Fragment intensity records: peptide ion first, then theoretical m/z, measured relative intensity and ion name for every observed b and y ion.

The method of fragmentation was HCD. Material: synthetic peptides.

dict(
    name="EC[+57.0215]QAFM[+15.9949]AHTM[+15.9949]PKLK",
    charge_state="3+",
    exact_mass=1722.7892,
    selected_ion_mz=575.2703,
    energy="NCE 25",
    moz=[941.524, 870.487, 797.881, 789.349, 733.428, 717.865, 653.836, 632.380, 618.317, 544.783, 489.176, 485.345, 471.266, 435.747, 418.139, 290.081, 260.197, 147.113],
    abundance=[2, 3, 3, 1, 3, 62, 100, 1, 84, 41, 1, 5, 13, 4, 3, 15, 3, 5],
    assignment=["y8+", "y7+", "y13++", "b13++", "y6+", "y12++", "y11++", "y5+", "y10++", "y9++", "b4+", "y4+", "y8++", "y7++", "b3+", "b2+", "y2+", "y1+"]
)

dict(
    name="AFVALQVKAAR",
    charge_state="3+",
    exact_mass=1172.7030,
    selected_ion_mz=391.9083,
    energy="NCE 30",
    moz=[857.524, 856.536, 785.499, 672.415, 551.840, 544.357, 478.306, 445.288, 429.266, 428.772, 393.253, 336.711, 318.181, 317.193, 246.156, 219.113, 175.119],
    abundance=[6, 15, 25, 60, 5, 63, 64, 43, 40, 100, 55, 15, 7, 17, 6, 37, 11],
    assignment=["b8+", "y8+", "y7+", "y6+", "y10++", "y5+", "y9++", "y4+", "b8++", "y8++", "y7++", "y6++", "b3+", "y3+", "y2+", "b2+", "y1+"]
)

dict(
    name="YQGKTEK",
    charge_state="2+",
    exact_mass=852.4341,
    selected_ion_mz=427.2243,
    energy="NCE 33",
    moz=[707.336, 690.378, 578.293, 562.320, 505.298, 377.203, 349.151, 345.693, 292.129, 276.155, 147.113],
    abundance=[3, 24, 3, 100, 6, 31, 2, 3, 17, 11, 29],
    assignment=["b6+", "y6+", "b5+", "y5+", "y4+", "y3+", "b3+", "y6++", "b2+", "y2+", "y1+"]
)

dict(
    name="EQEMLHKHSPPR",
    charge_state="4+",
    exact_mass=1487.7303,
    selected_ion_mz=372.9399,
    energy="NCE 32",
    moz=[858.469, 721.410, 593.315, 551.801, 486.280, 456.257, 429.738, 387.151, 369.224, 368.203, 361.209, 324.523, 297.161, 286.828, 272.172, 258.108, 228.632, 185.116, 175.119],
    abundance=[1, 20, 59, 7, 18, 82, 36, 1, 100, 6, 9, 5, 23, 5, 69, 1, 6, 25, 53],
    assignment=["y7+", "y6+", "y5+", "y9++", "y8++", "y4+", "y7++", "b3+", "y3+", "y9+++", "y6++", "y8+++", "y5++", "y7+++", "y2+", "b2+", "y4++", "y3++", "y1+"]
)

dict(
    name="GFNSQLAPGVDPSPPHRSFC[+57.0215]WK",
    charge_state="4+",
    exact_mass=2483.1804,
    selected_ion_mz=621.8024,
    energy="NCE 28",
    moz=[1398.674, 1214.589, 1117.536, 975.986, 971.495, 919.444, 883.925, 872.426, 835.399, 806.888, 801.389, 757.354, 718.352, 699.840, 651.314, 647.315, 615.639, 613.298, 607.798, 589.619, 559.272, 534.231, 510.745, 505.238, 466.896, 406.172, 405.534, 333.192, 319.140, 205.097, 147.113],
    abundance=[5, 4, 2, 1, 1, 7, 86, 4, 21, 7, 3, 28, 11, 100, 10, 12, 8, 14, 40, 69, 4, 5, 2, 4, 19, 3, 2, 1, 3, 6, 5],
    assignment=["y11+", "y9+", "y8+", "y17++", "b10+", "y16++", "y15++", "b9+", "y14++", "y13++", "b16++", "y12++", "b7+", "y11++", "y10++", "b6+", "b18+++", "y16+++", "y9++", "y15+++", "y8++", "b5+", "y7++", "y12+++", "y11+++", "b4+", "y9+++", "y2+", "b3+", "b2+", "y1+"]
)

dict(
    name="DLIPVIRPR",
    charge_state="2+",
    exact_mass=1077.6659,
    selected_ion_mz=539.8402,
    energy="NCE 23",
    moz=[807.509, 737.478, 640.425, 541.357, 482.327, 425.785, 369.243, 342.202, 272.172, 229.118, 175.119],
    abundance=[5, 72, 4, 5, 64, 17, 100, 15, 3, 28, 2],
    assignment=["b7+", "y6+", "y5+", "y4+", "y8++", "y7++", "y6++", "b3+", "y2+", "b2+", "y1+"]
)

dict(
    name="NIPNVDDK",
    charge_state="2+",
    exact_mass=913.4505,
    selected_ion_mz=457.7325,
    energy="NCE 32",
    moz=[687.331, 590.278, 476.235, 377.167, 344.169, 262.140, 228.134, 147.113],
    abundance=[100, 13, 12, 13, 14, 14, 12, 3],
    assignment=["y6+", "y5+", "y4+", "y3+", "y6++", "y2+", "b2+", "y1+"]
)

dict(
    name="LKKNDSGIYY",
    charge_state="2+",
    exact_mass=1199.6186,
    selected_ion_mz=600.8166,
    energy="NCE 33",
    moz=[1087.542, 1019.552, 959.447, 856.489, 743.405, 686.383, 599.351, 544.275, 510.280, 484.324, 428.748, 372.206, 370.281, 345.145, 242.186, 182.081],
    abundance=[3, 19, 12, 95, 49, 5, 9, 4, 10, 4, 20, 3, 4, 100, 9, 63],
    assignment=["y9+", "b9+", "y8+", "b8+", "b7+", "b6+", "b5+", "y9++", "b9++", "b4+", "b8++", "b7++", "b3+", "y2+", "b2+", "y1+"]
)

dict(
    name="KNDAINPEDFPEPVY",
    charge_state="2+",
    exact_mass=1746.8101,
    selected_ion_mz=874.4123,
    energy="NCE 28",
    moz=[1370.622, 1241.580, 1206.531, 1144.527, 1092.488, 997.458, 882.432, 783.875, 753.389, 751.366, 734.341, 685.815, 656.336, 621.293, 604.298, 572.767, 542.293, 507.245, 499.233, 429.209, 378.202, 358.172, 281.150, 243.145, 182.081],
    abundance=[34, 2, 4, 33, 15, 17, 6, 6, 2, 8, 8, 4, 31, 7, 27, 3, 23, 4, 3, 3, 100, 3, 7, 2, 4],
    assignment=["b12+", "b11+", "y10+", "b10+", "y9+", "b9+", "b8+", "b14++", "b7+", "y6+", "b13++", "b12++", "b6+", "b11++", "y5+", "b10++", "b5+", "y4+", "b9++", "b4+", "y3+", "b3+", "y2+", "b2+", "y1+"]
)

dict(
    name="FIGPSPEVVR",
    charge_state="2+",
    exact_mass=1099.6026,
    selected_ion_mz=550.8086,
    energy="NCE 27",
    moz=[953.541, 840.457, 783.436, 686.383, 599.351, 477.274, 420.732, 392.222, 373.256, 343.695, 318.181, 300.179, 274.187, 261.160, 175.119],
    abundance=[2, 100, 14, 8, 19, 5, 30, 19, 2, 3, 9, 8, 2, 29, 2],
    assignment=["y9+", "y8+", "y7+", "y6+", "y5+", "y9++", "y8++", "y7++", "y3+", "y6++", "b3+", "y5++", "y2+", "b2+", "y1+"]
)

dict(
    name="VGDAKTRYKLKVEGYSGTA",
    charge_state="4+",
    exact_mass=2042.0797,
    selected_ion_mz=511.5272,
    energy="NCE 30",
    moz=[926.999, 898.489, 891.468, 854.973, 773.441, 744.930, 728.405, 680.409, 652.018, 630.875, 618.335, 599.328, 570.318, 566.827, 515.963, 510.285, 496.956, 471.256, 453.942, 364.706, 343.161, 272.124, 191.103, 157.097],
    abundance=[25, 6, 4, 14, 6, 6, 2, 4, 45, 10, 100, 29, 29, 4, 4, 6, 4, 2, 4, 2, 6, 18, 35, 20],
    assignment=["b17++", "b16++", "b8+", "b15++", "b14++", "b13++", "b7+", "b12++", "b18+++", "b11++", "b17+++", "b16+++", "b15+++", "b10++", "b14+++", "b9++", "b13+++", "b5+", "b12+++", "b7++", "b4+", "b3+", "y2+", "b2+"]
)

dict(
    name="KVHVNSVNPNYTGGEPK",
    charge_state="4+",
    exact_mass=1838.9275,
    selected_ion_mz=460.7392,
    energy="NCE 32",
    moz=[878.484, 865.405, 764.441, 751.362, 734.371, 665.373, 626.825, 588.299, 578.341, 571.285, 565.281, 545.294, 487.251, 481.733, 464.298, 439.746, 430.230, 418.219, 382.724, 373.208, 365.230, 333.190, 294.653, 289.674, 244.166, 228.171, 187.108, 147.113],
    abundance=[23, 3, 15, 24, 2, 10, 3, 54, 4, 2, 2, 11, 97, 4, 7, 59, 10, 3, 16, 2, 10, 12, 5, 4, 100, 1, 3, 12],
    assignment=["b8+", "y8+", "b7+", "y7+", "b14++", "b6+", "b11++", "y6+", "b5+", "y16+++", "b16+++", "b10++", "y5+", "y9++", "b4+", "b8++", "y4+", "b11+++", "b7++", "y3+", "b3+", "b6++", "y6++", "b5++", "y2+", "b2+", "y3++", "y1+"]
)

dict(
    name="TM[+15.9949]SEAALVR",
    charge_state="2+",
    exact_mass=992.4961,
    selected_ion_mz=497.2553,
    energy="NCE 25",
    moz=[892.456, 745.420, 658.388, 529.346, 465.165, 458.309, 446.731, 387.271, 336.122, 274.187, 249.090, 175.119],
    abundance=[2, 100, 12, 18, 3, 9, 9, 5, 5, 3, 27, 5],
    assignment=["y8+", "y7+", "y6+", "y5+", "b4+", "y4+", "y8++", "y3+", "b3+", "y2+", "b2+", "y1+"]
)